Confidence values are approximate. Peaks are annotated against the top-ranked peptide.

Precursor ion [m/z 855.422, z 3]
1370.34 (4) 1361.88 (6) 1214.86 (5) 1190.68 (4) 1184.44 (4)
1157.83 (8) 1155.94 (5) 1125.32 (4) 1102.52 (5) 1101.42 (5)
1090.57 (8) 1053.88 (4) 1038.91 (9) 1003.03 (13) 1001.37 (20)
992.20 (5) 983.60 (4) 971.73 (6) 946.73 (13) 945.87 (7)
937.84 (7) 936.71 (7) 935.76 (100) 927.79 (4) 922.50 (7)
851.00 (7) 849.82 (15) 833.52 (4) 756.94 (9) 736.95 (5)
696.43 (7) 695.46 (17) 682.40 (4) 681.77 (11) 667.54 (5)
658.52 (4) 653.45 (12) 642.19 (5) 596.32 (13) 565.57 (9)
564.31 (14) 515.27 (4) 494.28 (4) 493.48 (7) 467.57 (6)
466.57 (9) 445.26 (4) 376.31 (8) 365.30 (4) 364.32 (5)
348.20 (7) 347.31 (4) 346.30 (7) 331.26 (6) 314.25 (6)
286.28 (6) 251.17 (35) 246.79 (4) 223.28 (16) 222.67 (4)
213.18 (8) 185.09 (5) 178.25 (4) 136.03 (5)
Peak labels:
m/z 466.57: y4
m/z 565.57: y5 +V
m/z 922.50: y8 +IED
m/z 1190.68: y10 +HM
m/z 1361.88: y13 +GGG
m/z 681.77: y13^2
m/z 935.76: y17^2
m/z 1001.37: y18^2 +M
m/z 1157.83: y21^2 +LEA
m/z 251.17: b2 +HL
m/z 364.32: b3 +L
m/z 493.48: b4 +E
m/z 564.31: b5 +A
m/z 695.46: b6 +M
m/z 346.30: b3-H2O
m/z 223.28: a2
m/z 849.82: precursor-H2O^3
m/z 696.43: b6 13C
Likeliest peptide: HLLEAMPPWQGGGHMIEDVTFAK
Probability correct: 99%
Modifications: none | Calculated mass: 2563.2352 Da | Neutral mass: 2563.244 Da

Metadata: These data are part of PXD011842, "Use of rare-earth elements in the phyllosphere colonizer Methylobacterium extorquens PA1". The material is from Methylorubrum extorquens PA1. Conditions of this sample: strain: PA1; material: bacterial cells. Protein cleavage by trypsin. Spectra were acquired by HCD fragmentation; the instrument was Orbitrap Fusion. Fragments were measured at unit resolution, so match them within 0.5 m/z.